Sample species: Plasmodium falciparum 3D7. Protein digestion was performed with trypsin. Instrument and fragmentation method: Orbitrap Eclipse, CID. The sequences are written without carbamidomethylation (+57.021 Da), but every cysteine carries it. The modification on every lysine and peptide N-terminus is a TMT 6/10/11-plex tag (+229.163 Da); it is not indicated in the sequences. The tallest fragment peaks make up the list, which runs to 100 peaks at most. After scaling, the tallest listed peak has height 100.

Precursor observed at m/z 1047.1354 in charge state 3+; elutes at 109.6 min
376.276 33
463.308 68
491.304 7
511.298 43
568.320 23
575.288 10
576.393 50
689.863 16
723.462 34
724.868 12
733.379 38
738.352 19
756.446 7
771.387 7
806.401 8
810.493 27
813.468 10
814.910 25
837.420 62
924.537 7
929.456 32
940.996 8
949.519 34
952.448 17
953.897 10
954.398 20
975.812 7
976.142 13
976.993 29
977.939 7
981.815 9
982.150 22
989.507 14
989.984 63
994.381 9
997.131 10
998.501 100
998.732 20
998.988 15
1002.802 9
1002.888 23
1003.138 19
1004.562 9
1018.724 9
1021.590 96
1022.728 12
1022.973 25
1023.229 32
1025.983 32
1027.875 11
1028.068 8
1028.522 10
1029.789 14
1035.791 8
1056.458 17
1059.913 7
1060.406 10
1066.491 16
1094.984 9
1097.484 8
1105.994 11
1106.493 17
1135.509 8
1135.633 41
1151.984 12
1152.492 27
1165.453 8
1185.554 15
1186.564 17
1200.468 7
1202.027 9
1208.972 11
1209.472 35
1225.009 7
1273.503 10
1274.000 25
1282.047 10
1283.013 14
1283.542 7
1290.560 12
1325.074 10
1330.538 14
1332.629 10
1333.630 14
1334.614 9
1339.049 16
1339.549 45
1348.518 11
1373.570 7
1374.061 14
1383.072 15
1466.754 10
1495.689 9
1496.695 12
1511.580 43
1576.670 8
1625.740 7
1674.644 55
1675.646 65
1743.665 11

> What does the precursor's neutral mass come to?
The expression (m/z − 1.00728) × 3 evaluates to 3138.384 Da.

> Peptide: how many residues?
The peptide is 22 residues long.

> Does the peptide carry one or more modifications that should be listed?
Yes, the peptide carries phosphorylation on S8.

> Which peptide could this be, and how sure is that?
1. ESEYVDNS(+79.97)DYYSNENPNSFLSK, 90%
2. ESEYVDNSDY(+79.97)YSNENPNSFLSK, 5%
The fragments leave the site open.

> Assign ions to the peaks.
y1 at 376.276; y2 at 463.308; y3 at 576.393; y4 at 723.462; y5 at 810.493; y6 at 924.537; y7 at 1021.590; y7(2+) at 511.298; y8 at 1135.633; y8(2+) at 568.320; y10(2+) at 689.863; y11(2+) at 733.379; y12(2+) at 814.910; y17(2+) at 1151.984; b3 at 575.288; b4 at 738.352; b5 at 837.420; b6 at 952.448; b7 at 1066.491; b9 at 1348.518; b10 at 1511.580; b11 at 1674.644; y7-NH3 at 1004.562; y11-NH3(2+) at 724.868; y12-NH3(2+) at 806.401; b8-H3PO4 at 1135.509; b11-H3PO4 at 1576.670; b12-H2O at 1743.665; y17(2+)+i at 1152.492; b11+i at 1675.646

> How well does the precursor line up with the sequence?
theoretical_mz=1047.1322; error=+3.0 ppm.